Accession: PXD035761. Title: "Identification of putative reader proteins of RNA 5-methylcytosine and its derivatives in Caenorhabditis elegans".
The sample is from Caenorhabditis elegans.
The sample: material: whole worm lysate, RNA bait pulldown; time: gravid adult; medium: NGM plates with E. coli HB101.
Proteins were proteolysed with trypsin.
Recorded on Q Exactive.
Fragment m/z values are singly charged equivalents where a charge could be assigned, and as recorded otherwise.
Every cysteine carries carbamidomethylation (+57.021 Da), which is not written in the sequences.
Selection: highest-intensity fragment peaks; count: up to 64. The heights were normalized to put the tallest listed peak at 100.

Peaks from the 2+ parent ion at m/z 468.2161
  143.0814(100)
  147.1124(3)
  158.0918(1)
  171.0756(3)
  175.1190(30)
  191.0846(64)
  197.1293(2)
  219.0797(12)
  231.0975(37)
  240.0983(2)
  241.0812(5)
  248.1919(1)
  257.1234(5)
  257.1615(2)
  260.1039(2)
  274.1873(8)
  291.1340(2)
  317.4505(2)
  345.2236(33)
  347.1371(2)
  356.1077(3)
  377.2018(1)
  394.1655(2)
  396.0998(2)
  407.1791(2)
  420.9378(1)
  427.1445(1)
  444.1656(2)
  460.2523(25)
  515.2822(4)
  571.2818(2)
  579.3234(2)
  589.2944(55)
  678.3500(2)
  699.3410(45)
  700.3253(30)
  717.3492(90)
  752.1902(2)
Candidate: SMQEDAVR
Confidence: 0.99
Modifications: none; Chemical formula: C36H62N12O15S; Mass error: -0.2 ppm; Precursor neutral mass: 934.418 Da
Explained peaks:
  143.0814(100) ?
  147.1124(3) ?
  158.0918(1) y1-NH3
  171.0756(3) ?
  175.1190(30) y1
  191.0846(64) a2
  197.1293(2) ?
  219.0797(12) b2
  231.0975(37) ?
  240.0983(2) ?
  241.0812(5) ?
  248.1919(1) ?
  257.1234(5) ?
  257.1615(2) y2-NH3
  260.1039(2) int MQ
  274.1873(8) y2
  291.1340(2) ?
  317.4505(2) ?
  345.2236(33) y3
  347.1371(2) b3
  356.1077(3) ?
  377.2018(1) ?
  394.1655(2) ?
  396.0998(2) ?
  407.1791(2) ?
  420.9378(1) ?
  427.1445(1) ?
  444.1656(2) ?
  460.2523(25) y4
  515.2822(4) ?
  571.2818(2) y5-H2O
  579.3234(2) ?
  589.2944(55) y5
  678.3500(2) ?
  699.3410(45) y6-H2O
  700.3253(30) y6-NH3
  717.3492(90) y6
  752.1902(2) ?